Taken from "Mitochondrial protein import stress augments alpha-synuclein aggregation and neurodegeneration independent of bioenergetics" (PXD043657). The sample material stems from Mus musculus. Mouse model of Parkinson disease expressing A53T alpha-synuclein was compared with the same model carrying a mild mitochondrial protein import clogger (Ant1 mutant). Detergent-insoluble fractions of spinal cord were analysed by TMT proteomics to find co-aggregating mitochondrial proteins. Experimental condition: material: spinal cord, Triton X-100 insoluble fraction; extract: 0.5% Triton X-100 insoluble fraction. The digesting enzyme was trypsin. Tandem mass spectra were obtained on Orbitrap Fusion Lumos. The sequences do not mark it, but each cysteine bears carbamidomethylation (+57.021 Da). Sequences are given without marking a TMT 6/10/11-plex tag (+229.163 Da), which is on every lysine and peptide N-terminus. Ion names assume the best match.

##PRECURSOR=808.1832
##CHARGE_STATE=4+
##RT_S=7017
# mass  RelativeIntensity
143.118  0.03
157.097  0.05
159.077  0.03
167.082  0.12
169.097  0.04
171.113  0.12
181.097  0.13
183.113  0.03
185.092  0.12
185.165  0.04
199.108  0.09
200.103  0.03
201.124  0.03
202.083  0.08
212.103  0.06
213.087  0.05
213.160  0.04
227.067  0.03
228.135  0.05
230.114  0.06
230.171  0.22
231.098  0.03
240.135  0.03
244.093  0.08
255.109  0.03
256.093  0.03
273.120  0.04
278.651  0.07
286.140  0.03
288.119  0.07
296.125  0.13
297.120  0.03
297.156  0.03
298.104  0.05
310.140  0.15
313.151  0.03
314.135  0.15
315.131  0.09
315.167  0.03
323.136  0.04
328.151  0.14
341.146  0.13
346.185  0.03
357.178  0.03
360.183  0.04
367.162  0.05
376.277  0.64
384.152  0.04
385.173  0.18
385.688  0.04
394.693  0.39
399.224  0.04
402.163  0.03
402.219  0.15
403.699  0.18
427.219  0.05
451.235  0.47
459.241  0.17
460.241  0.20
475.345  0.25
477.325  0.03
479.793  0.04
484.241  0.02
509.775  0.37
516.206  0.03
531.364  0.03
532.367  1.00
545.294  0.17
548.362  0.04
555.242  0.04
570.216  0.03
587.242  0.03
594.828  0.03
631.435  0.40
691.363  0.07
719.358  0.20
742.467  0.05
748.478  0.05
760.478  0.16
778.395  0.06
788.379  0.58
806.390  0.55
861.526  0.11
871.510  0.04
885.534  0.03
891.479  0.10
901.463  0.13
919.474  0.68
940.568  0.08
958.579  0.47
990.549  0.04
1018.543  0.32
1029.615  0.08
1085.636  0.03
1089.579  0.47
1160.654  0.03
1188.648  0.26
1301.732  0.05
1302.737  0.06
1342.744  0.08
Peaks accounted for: 376.277 -> y1, 475.345 -> y2, 532.367 -> y3, 631.435 -> y4, 760.478 -> y5, 861.526 -> y6, 958.579 -> y7, 479.793 -> y7++, 1029.615 -> y8, 1342.744 -> y11, 402.219 -> b2, 459.241 -> b3, 719.358 -> b5, 806.390 -> b6, 919.474 -> b7, 1018.543 -> b8, 1089.579 -> b9, 1188.648 -> b10, 1301.732 -> b11, 742.467 -> y5-H2O, 940.568 -> y7-H2O, 788.379 -> b6-H2O, 901.463 -> b7-H2O, 691.363 -> a5, 778.395 -> a6, 891.479 -> a7, 990.549 -> a8, 1160.654 -> a10, 143.118 -> internal VA-CO, 157.097 -> internal VG, 159.077 -> internal SA, 167.082 -> internal PS-H2O, 169.097 -> internal AP, 171.113 -> internal VA, 181.097 -> internal PT-H2O, 183.113 -> internal SL-H2O, 185.092 -> internal PS, 185.165 -> internal LV-CO, 199.108 -> internal PT, 200.103 -> internal AQ, 201.124 -> internal SL, 202.083 -> internal NS, 213.087 -> internal TE-H2O, 213.160 -> internal LV, 228.135 -> internal IN, 231.098 -> internal TE, 244.093 -> internal QD, 255.109 -> internal NSA-H2O, 273.120 -> internal NSA, 286.140 -> internal EVG, 288.119 -> internal SEA, 296.125 -> internal PSE-H2O, 297.156 -> internal INS-H2O, 310.140 -> internal PTE-H2O, 314.135 -> internal PSE, 315.131 -> internal AQD, 315.167 -> internal INS, 328.151 -> internal PTE, 385.173 -> internal APSE, 402.163 -> internal SAQD, 427.219 -> internal PTEV, 484.241 -> internal PTEVG, 230.171 -> whole tag, 1302.737 -> b11 isotope
Proposed sequence: GDGPYSLVAVINSAQDAPSEAPTEVGVK
Probability correct: 0.99
Close rivals: none found
Modifications: only the fixed ones | Formula: C136[13C]8H231N33[15N]2O48 | Precursor mass error: +3.6 ppm | Intensity explained: 77% | Cleavages seen: 18 of 27 | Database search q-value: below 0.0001